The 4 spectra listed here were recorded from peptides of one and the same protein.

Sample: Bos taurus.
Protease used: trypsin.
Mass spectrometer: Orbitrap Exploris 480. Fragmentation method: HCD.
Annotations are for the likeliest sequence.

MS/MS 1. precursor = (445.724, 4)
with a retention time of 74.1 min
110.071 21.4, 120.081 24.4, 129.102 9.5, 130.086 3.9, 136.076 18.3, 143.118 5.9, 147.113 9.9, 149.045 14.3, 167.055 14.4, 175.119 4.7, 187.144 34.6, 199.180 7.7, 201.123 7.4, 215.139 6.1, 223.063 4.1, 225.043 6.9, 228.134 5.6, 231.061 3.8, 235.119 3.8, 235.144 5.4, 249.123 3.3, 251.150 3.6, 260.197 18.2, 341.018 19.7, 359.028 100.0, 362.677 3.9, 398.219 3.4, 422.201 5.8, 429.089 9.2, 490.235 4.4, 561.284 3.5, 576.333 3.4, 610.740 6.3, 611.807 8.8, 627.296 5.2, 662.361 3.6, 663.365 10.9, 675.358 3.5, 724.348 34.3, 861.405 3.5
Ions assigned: 175.119 is y1, 490.235 is y5, 627.296 is y6, 724.348 is y7, 362.677 is y7^2+, 861.405 is y8, 561.284 is y10^2+, 611.807 is y11^2+, 215.139 is b2, 422.201 is y8-H2O^2+, 187.144 is a2, 398.219 is internal FLH, 110.071 is H immonium, 120.081 is F immonium
Best candidate: TLDDITFLHPHGGNSR 99%

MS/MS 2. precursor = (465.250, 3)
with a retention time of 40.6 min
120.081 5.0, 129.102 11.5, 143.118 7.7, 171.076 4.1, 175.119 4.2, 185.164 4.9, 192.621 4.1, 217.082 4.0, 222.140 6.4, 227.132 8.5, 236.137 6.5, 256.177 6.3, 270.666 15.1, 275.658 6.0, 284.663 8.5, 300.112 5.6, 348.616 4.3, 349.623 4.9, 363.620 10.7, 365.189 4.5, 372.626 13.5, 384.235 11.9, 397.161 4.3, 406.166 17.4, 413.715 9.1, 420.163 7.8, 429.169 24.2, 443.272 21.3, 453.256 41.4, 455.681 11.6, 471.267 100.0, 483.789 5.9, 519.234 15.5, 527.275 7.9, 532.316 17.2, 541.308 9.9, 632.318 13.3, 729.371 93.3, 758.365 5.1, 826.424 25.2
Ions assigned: 519.234 is y4, 632.318 is y5, 729.371 is y6, 365.189 is y6^2+, 826.424 is y7, 413.715 is y7^2+, 256.177 is b2, 384.235 is b3, 192.621 is b3^2+, 471.267 is b4, 236.137 is b4^2+, 284.663 is b5^2+, 120.081 is b2-NH3^2+, 453.256 is b4-H2O, 227.132 is b4-H2O^2+, 275.658 is b5-H2O^2+, 443.272 is a4, 527.275 is internal PLC[+57.0215]R
Best candidate: RVQSPPPLC[+57.0215]RPS 99%

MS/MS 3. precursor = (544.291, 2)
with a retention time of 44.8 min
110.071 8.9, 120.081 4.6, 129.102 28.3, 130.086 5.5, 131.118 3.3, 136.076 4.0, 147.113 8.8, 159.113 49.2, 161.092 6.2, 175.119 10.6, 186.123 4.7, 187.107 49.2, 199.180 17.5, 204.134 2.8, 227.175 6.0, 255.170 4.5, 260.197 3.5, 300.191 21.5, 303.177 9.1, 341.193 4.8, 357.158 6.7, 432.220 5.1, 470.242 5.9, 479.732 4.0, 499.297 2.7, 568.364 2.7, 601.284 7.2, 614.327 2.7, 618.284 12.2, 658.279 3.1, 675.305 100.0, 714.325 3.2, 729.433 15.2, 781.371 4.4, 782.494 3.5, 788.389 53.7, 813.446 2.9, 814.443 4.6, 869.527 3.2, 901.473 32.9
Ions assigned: 175.119 is y1, 303.177 is y2, 432.220 is y3, 618.284 is y5, 675.305 is y6, 788.389 is y7, 901.473 is y8, 187.107 is b2, 300.191 is b3, 658.279 is y6-NH3, 159.113 is a2, 199.180 is internal LL-CO, 227.175 is internal LL
Best candidate: SVLLGGEEQR 99%

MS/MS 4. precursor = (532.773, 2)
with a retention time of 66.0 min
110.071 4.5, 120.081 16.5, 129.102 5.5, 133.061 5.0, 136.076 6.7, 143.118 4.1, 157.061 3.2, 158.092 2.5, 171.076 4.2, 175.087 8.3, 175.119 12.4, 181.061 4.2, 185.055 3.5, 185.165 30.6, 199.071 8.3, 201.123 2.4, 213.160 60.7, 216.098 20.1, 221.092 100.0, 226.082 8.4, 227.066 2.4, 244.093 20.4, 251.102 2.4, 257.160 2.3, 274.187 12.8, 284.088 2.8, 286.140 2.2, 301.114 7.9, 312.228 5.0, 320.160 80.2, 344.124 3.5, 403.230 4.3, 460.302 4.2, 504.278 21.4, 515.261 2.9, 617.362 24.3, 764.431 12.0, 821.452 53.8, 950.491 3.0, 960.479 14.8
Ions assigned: 175.119 is y1, 274.187 is y2, 403.230 is y3, 504.278 is y4, 617.362 is y5, 764.431 is y6, 821.452 is y7, 950.491 is y8, 244.093 is b2, 301.114 is b3, 158.092 is y1-NH3, 257.160 is y2-NH3, 226.082 is b2-H2O, 227.066 is b2-NH3, 284.088 is b3-NH3, 216.098 is a2, 120.081 is F immonium
Best candidate: NEGFLTEVR 99%

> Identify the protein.
Retinal guanylyl cyclase 1 (GUCY2D, P55203).

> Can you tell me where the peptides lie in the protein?
SVLLGGEEQR (253-262), TLDDITFLHPHGGNSR (511-526), RVQSPPPLCRPS (764-775), NEGFLTEVR (1037-1045).

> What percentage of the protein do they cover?
Out of 1110 residues, 47; that is 4%.